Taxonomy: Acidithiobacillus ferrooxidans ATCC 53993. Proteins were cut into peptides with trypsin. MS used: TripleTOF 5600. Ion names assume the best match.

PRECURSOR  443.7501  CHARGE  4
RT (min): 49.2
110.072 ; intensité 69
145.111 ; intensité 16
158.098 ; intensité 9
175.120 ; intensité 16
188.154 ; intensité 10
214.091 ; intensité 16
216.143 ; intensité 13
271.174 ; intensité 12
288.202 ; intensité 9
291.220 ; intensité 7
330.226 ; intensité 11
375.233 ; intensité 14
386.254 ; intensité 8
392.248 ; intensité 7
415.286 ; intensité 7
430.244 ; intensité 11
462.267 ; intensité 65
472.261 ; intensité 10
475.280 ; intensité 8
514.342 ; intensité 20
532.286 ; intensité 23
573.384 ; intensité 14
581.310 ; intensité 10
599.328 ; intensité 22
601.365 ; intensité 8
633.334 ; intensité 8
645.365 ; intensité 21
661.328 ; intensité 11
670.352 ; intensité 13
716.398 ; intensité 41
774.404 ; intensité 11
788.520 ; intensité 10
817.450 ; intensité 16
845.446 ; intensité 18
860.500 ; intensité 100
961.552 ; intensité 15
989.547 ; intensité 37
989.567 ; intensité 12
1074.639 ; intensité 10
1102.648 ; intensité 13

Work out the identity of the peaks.
y1	175.120
y2	288.202
y3	375.233
y4	462.267
y5	599.328
y6	670.352
b1	216.143
b3	386.254
b6	860.500
b7	989.547
b8	1102.648
y2-17	271.174
y5-18	581.310
a1	188.154
a7	961.552
a8	1074.639
GK(itraq4) internal	330.226
GK(itraq4)SD internal	532.286
imm(H)	110.072
cleaved tag	145.111

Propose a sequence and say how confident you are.
#1 (itraq4)-ALGK(itraq4)SDELAHSSIR [99%]

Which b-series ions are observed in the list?
b1, b3, b6, b7 and b8.

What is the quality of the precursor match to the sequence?
Theoretical m/z 443.7531; mass error -6.7 ppm.

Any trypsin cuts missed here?
Cleavage was missed after K4, for a total of 1.